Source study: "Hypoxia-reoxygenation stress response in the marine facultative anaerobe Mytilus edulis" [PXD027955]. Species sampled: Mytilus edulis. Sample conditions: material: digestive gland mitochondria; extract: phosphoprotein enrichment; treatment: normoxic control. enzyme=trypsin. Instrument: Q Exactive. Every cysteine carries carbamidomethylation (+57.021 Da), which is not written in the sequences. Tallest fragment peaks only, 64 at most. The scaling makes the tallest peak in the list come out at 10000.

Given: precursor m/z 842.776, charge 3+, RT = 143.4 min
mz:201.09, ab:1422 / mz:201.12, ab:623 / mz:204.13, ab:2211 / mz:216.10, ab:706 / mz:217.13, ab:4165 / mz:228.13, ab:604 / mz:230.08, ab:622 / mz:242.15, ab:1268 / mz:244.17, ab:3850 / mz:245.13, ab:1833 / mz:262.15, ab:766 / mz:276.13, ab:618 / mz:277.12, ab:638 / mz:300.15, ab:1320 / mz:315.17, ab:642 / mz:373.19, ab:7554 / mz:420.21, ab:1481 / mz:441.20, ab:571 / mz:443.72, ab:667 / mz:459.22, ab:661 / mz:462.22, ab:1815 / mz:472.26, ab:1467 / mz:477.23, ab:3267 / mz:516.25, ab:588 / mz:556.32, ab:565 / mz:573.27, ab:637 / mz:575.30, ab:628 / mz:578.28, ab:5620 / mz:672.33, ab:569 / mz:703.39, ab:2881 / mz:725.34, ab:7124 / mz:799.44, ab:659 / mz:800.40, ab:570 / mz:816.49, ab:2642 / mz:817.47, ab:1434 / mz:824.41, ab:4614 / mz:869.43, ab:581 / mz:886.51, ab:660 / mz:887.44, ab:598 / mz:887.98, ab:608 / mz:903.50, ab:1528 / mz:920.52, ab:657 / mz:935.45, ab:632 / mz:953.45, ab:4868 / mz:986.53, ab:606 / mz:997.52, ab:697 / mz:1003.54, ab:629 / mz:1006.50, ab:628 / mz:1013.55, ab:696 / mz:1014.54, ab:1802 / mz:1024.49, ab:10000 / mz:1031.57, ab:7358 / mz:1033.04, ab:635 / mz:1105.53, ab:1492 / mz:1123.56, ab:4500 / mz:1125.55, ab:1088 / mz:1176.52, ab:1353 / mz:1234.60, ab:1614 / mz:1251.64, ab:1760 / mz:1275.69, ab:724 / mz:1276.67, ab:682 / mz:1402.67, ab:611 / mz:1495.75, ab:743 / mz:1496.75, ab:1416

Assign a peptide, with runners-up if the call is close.
KIQWFLSQPFQVAEVFTGSEGK
Match probability: 0.99

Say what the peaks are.
201.09: int. AE; 201.12: int. LS; 204.13: y2; 216.10: int. SQ; 217.13: int. PF-CO; 228.13: int. QV; 242.15: int. IQ; 245.13: int. PF; 276.13: int. FQ; 300.15: int. VAE; 315.17: y3-H2O; 373.19: int. QPF; 420.21: y4; 459.22: y5-H2O; 462.22: int. QWF; 472.26: int. PFQV; 477.23: y5; 556.32: b4; 578.28: y6; 672.33: int. PFQVAE; 703.39: b5; 725.34: y7; 799.44: b6-NH3; 824.41: y8; 903.50: b7; 935.45: y9-H2O; 953.45: y9; 1013.55: b8-H2O; 1014.54: b8-NH3; 1024.49: y10; 1031.57: b8; 1123.56: y11; 1234.60: y12-NH3; 1275.69: b10; 1495.75: y14

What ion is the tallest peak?
The peak at m/z 1024.49 comes from y10, that is, the last 10 residues (AEVFTGSEGK), charge 1+.

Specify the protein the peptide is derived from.
ATP synthase subunit beta (MEDL_31158, A0A8S3S6H1), residues 437 to 458; the same sequence is also encoded elsewhere (other genes: 1).